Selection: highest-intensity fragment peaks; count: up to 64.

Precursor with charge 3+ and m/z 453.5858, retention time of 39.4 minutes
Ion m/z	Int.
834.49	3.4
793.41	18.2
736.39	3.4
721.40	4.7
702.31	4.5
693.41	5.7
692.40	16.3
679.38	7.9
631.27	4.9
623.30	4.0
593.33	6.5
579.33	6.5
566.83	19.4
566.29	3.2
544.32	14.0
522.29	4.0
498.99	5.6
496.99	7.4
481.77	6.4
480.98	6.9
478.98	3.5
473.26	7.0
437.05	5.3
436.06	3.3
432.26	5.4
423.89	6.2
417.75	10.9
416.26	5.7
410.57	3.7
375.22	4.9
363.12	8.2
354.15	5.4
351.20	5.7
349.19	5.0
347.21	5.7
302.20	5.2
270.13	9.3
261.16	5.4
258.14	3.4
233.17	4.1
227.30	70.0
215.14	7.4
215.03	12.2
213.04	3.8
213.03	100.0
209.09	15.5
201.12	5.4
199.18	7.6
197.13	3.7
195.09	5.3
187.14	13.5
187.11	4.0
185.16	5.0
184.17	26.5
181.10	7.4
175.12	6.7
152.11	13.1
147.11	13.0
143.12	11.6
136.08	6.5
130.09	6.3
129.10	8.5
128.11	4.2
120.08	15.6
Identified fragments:
- y1-H2O, 129.10
- y1-NH3, 130.09
- y1, 147.11
- b2-H2O, 209.09
- y2-H2O, 258.14
- y3, 375.22
- y10^3, 410.57
- y6^2, 417.75
- y7-NH3^2, 473.26
- y7^2, 481.77
- y9^2, 566.83
- y5, 721.40
- y6, 834.49
Rank 1: EPGLQIW[Trp->Kynurenin]RVEK (0.40) or none of these (0.60)

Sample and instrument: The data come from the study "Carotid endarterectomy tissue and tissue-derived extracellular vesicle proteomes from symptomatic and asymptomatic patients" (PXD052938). The sample comes from Homo sapiens. Digestion was done with trypsin. Instrument: Orbitrap Exploris 480 (fragmentation by HCD).